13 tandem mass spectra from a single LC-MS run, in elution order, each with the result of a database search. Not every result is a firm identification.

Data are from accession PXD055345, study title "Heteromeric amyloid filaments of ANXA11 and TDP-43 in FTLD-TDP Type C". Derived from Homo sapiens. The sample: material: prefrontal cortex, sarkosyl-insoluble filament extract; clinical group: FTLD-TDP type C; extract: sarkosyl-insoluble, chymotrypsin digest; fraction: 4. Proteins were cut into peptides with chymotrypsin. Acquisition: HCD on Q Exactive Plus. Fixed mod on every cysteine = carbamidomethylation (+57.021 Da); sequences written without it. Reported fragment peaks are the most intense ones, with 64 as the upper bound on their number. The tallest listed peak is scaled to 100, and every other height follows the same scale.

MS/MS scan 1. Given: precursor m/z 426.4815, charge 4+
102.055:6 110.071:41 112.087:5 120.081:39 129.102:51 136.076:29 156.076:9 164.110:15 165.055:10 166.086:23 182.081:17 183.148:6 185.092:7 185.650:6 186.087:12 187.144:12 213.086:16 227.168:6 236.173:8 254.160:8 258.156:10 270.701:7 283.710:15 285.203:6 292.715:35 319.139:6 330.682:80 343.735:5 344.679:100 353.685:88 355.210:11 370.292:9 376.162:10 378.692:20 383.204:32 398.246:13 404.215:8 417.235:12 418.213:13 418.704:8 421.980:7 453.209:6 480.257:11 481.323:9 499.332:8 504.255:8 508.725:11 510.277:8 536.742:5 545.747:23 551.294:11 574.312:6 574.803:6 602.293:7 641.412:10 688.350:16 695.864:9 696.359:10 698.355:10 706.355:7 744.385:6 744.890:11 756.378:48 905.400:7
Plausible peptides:
1. RKITIGQGNTEKGHY isolated at M+1: high
Cleavages seen: 8 of 14
Peak identities: 102.06 (Imm-E), 110.07 (Imm-H), 112.09 (Imm-R-17), 136.08 (Imm-Y), 182.08 (y1), 285.20 (b2), 319.14 (y2), 370.29 (a3), 376.16 (y3), 421.98 (precursor-17^4), 453.21 (y8^2), 481.32 (b4-18), 499.33 (b4), 504.26 (y4), 508.73 (y9-17^2), 536.74 (y10-18^2), 545.75 (y10^2), 602.29 (y11^2), 905.40 (y8)

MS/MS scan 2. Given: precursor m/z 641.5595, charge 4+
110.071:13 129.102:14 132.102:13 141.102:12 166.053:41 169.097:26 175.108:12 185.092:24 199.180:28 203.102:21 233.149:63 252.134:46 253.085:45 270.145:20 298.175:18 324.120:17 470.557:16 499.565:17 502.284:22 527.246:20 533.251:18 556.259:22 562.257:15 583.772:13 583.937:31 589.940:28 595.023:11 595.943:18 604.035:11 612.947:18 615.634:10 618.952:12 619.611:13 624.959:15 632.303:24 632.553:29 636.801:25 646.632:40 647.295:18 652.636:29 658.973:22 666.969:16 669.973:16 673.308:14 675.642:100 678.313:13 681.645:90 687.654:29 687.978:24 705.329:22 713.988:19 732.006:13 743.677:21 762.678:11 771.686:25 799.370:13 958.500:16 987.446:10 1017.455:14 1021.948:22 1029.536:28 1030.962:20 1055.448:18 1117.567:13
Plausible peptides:
1. SRGASRSSSPGAGGGHSTSTSTSPATTL isolated at M+1: fairly high
Cleavages seen: 12 of 27
Peak identities: 110.07 (Imm-H), 132.10 (y1), 233.15 (y2), 252.13 (int. PAT-18), 270.15 (int. PAT), 470.56 (b16^3), 499.57 (b17^3), 502.28 (y5), 533.25 (b18^3), 562.26 (b19^3), 595.94 (b20^3), 624.96 (b21^3), 636.80 (b15^2), 687.65 (b23^3), 705.33 (b16^2), 743.68 (b25^3), 799.37 (b18^2), 987.45 (b22^2), 1021.95 (b23-18^2), 1030.96 (b23^2)

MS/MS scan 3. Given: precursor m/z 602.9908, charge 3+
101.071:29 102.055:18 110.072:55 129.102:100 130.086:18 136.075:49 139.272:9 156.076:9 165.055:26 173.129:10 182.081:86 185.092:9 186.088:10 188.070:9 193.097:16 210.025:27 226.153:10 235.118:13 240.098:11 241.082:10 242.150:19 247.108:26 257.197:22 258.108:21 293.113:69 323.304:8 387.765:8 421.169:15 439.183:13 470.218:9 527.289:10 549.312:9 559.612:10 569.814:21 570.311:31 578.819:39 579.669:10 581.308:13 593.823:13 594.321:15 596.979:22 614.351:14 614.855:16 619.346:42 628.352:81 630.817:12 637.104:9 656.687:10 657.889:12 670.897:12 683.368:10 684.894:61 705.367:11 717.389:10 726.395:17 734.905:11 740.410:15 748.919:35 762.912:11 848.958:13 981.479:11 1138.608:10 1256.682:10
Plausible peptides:
1. KKPKVQSGSESVIQEY: fairly high
Precursor mass error: -1.0 ppm | Cleavages seen: 6 of 15
Peak identities: 101.07 (Imm-Q), 102.06 (Imm-E), 129.10 (b2^2), 136.08 (Imm-Y), 182.08 (y1), 226.15 (int. KP), 240.10 (int. QE-18), 242.15 (int. IQ), 257.20 (b2), 258.11 (int. QE), 293.11 (y2-18), 421.17 (y3-18), 439.18 (y3), 569.81 (b11-18^2), 570.31 (b11-17^2), 578.82 (b11^2), 619.35 (b12-18^2), 628.35 (b12^2), 684.89 (b13^2), 740.41 (b14-17^2), 748.92 (b14^2)

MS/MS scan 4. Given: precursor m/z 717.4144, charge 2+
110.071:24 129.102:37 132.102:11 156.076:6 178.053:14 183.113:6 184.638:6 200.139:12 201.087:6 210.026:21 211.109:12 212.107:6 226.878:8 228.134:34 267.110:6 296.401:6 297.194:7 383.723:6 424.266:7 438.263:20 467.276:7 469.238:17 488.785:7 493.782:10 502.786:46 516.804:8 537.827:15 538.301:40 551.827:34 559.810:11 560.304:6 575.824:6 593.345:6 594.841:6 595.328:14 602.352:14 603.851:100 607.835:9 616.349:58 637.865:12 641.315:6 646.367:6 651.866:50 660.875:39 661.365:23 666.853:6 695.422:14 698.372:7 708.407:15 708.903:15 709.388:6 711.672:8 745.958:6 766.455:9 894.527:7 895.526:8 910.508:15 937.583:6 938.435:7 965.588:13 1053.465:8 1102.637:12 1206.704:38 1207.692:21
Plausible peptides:
1. INPAKRITAHEAL: high
Precursor mass error: -0.6 ppm | Cleavages seen: 7 of 12
Peak identities: 110.07 (Imm-H), 132.10 (y1), 200.14 (a2), 201.09 (int. EA), 211.11 (b2-17), 228.13 (b2), 267.11 (int. HE), 297.19 (a3), 469.24 (y4), 551.83 (b10^2), 594.84 (y11-18^2), 603.85 (y11^2), 607.84 (b11-17^2), 616.35 (b11^2), 651.87 (b12^2), 660.88 (y12^2), 708.41 (precursor-18^2), 708.90 (precursor-17^2), 910.51 (y8), 965.59 (b9), 1102.64 (b10), 1206.70 (y11)

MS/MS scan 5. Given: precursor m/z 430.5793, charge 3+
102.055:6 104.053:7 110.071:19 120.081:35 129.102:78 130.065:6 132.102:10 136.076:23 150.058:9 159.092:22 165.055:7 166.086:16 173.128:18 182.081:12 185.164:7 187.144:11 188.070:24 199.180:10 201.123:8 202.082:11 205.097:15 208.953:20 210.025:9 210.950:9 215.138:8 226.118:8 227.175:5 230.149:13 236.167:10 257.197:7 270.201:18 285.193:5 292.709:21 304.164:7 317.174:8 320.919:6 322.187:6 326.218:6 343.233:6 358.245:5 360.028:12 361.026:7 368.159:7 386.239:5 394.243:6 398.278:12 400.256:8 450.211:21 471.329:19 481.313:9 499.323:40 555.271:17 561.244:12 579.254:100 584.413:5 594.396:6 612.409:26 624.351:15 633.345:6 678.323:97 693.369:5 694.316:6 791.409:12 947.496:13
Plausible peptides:
1. LTKGVIVERSGM: high
Precursor mass error: -1.0 ppm | Cleavages seen: 8 of 11
Peak identities: 102.06 (Imm-E), 104.05 (Imm-M), 150.06 (y1), 187.14 (a2), 215.14 (b2), 285.19 (int. KGV), 343.23 (b3), 386.24 (int. TKGV), 398.28 (int. KGVI), 400.26 (b4), 450.21 (y4), 471.33 (a5), 481.31 (b5-18), 499.32 (b5), 561.24 (y5-18), 579.25 (y5), 584.41 (a6), 594.40 (b6-18), 612.41 (b6), 678.32 (y6), 791.41 (y7), 947.50 (y9)

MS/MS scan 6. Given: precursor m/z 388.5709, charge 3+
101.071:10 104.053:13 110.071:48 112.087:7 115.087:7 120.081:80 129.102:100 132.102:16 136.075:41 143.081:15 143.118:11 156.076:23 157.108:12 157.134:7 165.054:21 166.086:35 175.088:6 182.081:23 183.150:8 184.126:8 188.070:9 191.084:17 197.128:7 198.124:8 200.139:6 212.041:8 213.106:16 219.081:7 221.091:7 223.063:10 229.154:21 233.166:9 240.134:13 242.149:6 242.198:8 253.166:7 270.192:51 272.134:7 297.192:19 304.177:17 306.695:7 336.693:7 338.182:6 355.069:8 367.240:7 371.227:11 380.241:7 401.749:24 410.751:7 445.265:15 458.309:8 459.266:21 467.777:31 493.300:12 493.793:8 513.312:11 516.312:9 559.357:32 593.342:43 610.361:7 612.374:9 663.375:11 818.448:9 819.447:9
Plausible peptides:
1. RLPPEKVNPL isolated at M+1: high
Cleavages seen: 6 of 9
Peak identities: 112.09 (Imm-R-17), 132.10 (y1), 184.13 (b3^2), 229.15 (y2), 242.20 (a2), 253.17 (b2-17), 270.19 (b2), 367.24 (b3), 401.75 (b7-18^2), 410.75 (b7^2), 459.27 (b8-17^2), 467.78 (b8^2), 593.34 (b5)

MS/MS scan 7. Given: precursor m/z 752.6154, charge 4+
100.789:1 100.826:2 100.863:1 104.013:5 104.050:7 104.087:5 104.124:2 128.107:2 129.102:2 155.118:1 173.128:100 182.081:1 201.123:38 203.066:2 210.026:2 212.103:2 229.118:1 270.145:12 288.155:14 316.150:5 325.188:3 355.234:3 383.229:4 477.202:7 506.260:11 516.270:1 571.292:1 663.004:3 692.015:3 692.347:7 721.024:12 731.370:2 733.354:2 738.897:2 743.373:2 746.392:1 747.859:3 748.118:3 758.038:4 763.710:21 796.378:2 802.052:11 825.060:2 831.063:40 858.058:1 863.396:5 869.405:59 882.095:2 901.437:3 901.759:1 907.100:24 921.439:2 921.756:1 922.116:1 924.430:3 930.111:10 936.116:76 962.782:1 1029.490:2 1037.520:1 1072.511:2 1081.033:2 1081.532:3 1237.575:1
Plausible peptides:
1. SLSLDSDQSSGSTTSGSRQAARRSTSTLY isolated at M+1: fairly high
Cleavages seen: 10 of 28
Peak identities: 173.13 (a2), 182.08 (y1), 201.12 (b2), 203.07 (int. DS), 229.12 (int. LD), 270.15 (b3-18), 288.16 (b3), 316.15 (int. SLD), 383.23 (b4-18), 516.27 (b5), 663.00 (y19^3), 692.02 (y20^3), 692.35 (y20^3+i), 721.02 (y21^3), 747.86 (precursor-18^4), 763.71 (y22^3), 802.05 (y23^3), 831.06 (y24^3), 869.41 (y25^3), 907.10 (y26^3), 936.12 (y27^3), 1037.52 (y20^2), 1072.51 (y21-17^2), 1081.03 (y21^2), 1081.53 (y21^2+i), 1237.58 (y24-17^2)

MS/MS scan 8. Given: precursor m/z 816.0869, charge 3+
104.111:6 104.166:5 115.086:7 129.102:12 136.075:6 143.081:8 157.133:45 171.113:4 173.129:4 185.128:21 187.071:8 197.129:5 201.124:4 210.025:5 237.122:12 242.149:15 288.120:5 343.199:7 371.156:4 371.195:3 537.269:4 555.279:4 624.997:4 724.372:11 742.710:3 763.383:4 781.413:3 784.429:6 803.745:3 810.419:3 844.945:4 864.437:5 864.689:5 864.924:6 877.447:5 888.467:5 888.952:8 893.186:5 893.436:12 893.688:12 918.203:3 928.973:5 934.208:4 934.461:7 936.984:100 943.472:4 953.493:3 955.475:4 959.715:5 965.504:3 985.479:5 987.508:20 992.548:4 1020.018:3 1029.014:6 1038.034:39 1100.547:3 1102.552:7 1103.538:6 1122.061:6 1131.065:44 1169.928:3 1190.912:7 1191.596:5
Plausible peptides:
1. ALGETTPSQLPARGTQARATGQSF isolated at M+1: fairly high
Cleavages seen: 8 of 23
Peak identities: 157.13 (a2), 171.11 (int. LG), 185.13 (b2), 187.07 (int. GE), 242.15 (b3), 288.12 (int. GET), 343.20 (a4), 371.20 (b4), 555.28 (b6-18), 724.37 (y14^2), 844.95 (y16^2), 888.47 (y17^2), 936.98 (y18^2), 987.51 (y19^2), 1038.03 (y20^2), 1102.55 (y21^2), 1122.06 (y22-18^2), 1131.07 (y22^2)

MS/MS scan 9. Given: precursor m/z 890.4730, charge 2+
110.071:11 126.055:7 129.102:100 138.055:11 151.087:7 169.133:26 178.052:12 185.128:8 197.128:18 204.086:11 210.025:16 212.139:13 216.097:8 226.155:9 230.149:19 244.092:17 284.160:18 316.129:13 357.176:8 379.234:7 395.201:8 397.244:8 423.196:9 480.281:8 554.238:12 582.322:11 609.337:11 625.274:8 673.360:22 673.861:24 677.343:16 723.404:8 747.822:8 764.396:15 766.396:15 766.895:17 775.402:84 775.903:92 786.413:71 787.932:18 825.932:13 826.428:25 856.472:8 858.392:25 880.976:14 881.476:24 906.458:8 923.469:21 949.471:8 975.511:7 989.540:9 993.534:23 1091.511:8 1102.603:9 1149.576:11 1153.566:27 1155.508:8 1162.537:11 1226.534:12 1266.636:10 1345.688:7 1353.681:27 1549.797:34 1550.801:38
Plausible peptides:
1. KTPVSITEHPKINEW isolated at M+1: high
Cleavages seen: 9 of 14
Peak identities: 110.07 (Imm-H), 169.13 (int. PV-28), 197.13 (int. PV), 212.14 (b2-18), 216.10 (int. NE-28), 226.16 (int. PK), 230.15 (b2), 244.09 (int. NE), 284.16 (int. PVS), 316.13 (y2-18), 357.18 (int. INE), 397.24 (int. PVSI), 582.32 (int. PKINE), 677.34 (y11^2), 723.40 (b13^2), 766.40 (y13-18^2), 766.90 (y13-17^2), 775.40 (y13^2), 775.90 (y13^2+i), 786.41 (y6), 787.93 (b14^2), 825.93 (y14^2), 826.43 (y14^2+i), 856.47 (b8), 880.98 (precursor-18^2), 881.48 (precursor-17^2), 906.46 (y7-17), 923.47 (y7), 975.51 (b9-18), 993.53 (b9), 1153.57 (y9), 1266.64 (y10), 1353.68 (y11), 1549.80 (y13), 1550.80 (y13+i)

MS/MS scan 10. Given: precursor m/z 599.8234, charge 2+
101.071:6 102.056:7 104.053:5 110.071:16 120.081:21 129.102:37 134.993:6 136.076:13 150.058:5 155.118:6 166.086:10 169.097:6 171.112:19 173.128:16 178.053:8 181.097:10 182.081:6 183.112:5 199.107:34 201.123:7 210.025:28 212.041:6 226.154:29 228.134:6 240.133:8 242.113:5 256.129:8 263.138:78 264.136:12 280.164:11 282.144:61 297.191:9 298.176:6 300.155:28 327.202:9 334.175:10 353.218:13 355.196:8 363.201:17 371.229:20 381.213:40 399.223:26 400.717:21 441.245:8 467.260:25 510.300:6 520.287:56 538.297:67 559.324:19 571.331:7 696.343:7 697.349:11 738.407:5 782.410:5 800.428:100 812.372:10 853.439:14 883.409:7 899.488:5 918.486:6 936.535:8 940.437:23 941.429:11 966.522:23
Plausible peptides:
1. TPTVPGSPKAPF: high
Precursor mass error: -5.9 ppm | Cleavages seen: 7 of 11
Peak identities: 120.08 (Imm-F), 166.09 (y1), 169.10 (int. AP), 171.11 (a2), 173.13 (int. TV-28), 181.10 (b2-18), 183.11 (int. TV-18), 199.11 (b2), 201.12 (int. TV), 226.15 (int. PK), 242.11 (int. PGS), 263.14 (y2), 280.16 (int. PTV-18), 282.14 (b3-18), 297.19 (int. PKA), 298.18 (int. PTV), 300.16 (b3), 334.18 (y3), 355.20 (int. TVPG), 371.23 (a4), 381.21 (b4-18), 399.22 (b4), 400.72 (y8^2), 441.25 (y9-18^2), 467.26 (int. PGSPK), 538.30 (int. PGSPKA), 559.32 (y5), 782.41 (y8-18), 800.43 (y8), 899.49 (y9)

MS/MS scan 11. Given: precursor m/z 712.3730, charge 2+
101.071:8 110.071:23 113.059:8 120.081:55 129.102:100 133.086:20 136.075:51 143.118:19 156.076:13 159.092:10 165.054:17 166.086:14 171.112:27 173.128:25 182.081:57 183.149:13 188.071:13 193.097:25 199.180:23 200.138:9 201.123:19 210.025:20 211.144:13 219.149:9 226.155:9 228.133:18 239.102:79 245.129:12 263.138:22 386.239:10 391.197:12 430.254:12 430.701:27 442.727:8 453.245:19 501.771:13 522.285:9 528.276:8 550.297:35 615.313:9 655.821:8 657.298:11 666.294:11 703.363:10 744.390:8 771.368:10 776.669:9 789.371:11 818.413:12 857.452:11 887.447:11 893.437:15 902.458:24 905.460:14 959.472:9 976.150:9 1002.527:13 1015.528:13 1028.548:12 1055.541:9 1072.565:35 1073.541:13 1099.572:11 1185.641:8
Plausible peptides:
1. SAKVNN[Deamidated]SSLIGLGY: low
2. SAKVN[Deamidated]NSSLIGLGY: low
Too few site-determining ions to place the modification firmly.
Peak identities, taking the likeliest candidate: 136.08 (Imm-Y), 182.08 (y1), 228.13 (int. GLG), 239.10 (y2), 386.24 (b4), 391.20 (y4-18), 442.73 (b9-18^2), 522.29 (y5), 528.28 (b11-17^2), 615.31 (b6), 703.36 (precursor-18^2), 771.37 (b8-18), 789.37 (b8), 902.46 (b9), 1015.53 (b10), 1055.54 (b11-17), 1072.57 (b11), 1185.64 (b12)

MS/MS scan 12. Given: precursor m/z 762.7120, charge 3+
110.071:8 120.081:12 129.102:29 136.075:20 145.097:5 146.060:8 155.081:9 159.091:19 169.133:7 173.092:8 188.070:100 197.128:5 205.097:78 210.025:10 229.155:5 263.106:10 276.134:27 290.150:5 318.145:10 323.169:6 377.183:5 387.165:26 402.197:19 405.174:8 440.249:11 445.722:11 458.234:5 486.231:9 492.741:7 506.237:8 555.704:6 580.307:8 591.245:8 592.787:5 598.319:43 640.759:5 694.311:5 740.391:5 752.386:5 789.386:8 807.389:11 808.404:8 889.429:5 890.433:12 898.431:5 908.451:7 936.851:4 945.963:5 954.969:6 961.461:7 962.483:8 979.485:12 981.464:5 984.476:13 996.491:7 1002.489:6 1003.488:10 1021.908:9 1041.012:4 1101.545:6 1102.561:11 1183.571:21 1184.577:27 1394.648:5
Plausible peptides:
1. GTKDPVPGYSVPAAEHSTITAW isolated at M+2: fairly high
Cleavages seen: 9 of 21
Peak identities: 110.07 (Imm-H), 136.08 (Imm-Y), 159.09 (Imm-W), 205.10 (y1), 276.13 (y2), 318.15 (int. PGY), 377.18 (y3), 402.20 (b4), 405.17 (int. PGYS), 440.25 (int. KDPV), 458.23 (b9^2), 492.74 (b10-18^2), 506.24 (int. PAAEH), 580.31 (b6-18), 598.32 (b6), 752.39 (b8), 889.43 (b18-17^2), 898.43 (b9-17), 945.96 (b19-17^2), 984.48 (b10-18), 996.49 (b20-17^2), 1002.49 (b10), 1003.49 (b10+i), 1101.55 (b11), 1183.57 (y11), 1184.58 (y11+i)

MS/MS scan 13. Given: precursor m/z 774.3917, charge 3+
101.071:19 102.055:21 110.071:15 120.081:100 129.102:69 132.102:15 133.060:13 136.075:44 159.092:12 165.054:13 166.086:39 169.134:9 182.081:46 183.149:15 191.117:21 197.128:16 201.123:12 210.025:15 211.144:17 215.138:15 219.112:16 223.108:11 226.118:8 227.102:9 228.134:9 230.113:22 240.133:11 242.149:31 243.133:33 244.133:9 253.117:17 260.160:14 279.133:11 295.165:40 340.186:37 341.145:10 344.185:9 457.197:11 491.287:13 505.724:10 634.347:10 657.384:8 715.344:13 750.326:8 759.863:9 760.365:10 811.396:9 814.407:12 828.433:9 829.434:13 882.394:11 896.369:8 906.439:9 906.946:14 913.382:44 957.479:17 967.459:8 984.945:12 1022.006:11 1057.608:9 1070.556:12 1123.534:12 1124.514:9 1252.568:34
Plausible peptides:
1. KSQQGWLEIDKSPEGQFTQL isolated at M+2: fairly high
Cleavages seen: 7 of 19
Peak identities: 101.07 (Imm-Q), 102.06 (Imm-E), 120.08 (Imm-F), 132.10 (y1), 159.09 (Imm-W), 242.15 (y2-18), 243.13 (y2-17), 260.16 (y2), 344.19 (y3-17), 715.34 (b6), 811.40 (b7-17), 828.43 (b7), 829.43 (b7+i), 906.44 (b16^2), 906.95 (b16^2+i), 957.48 (b8), 1022.01 (b18-17^2), 1070.56 (b9)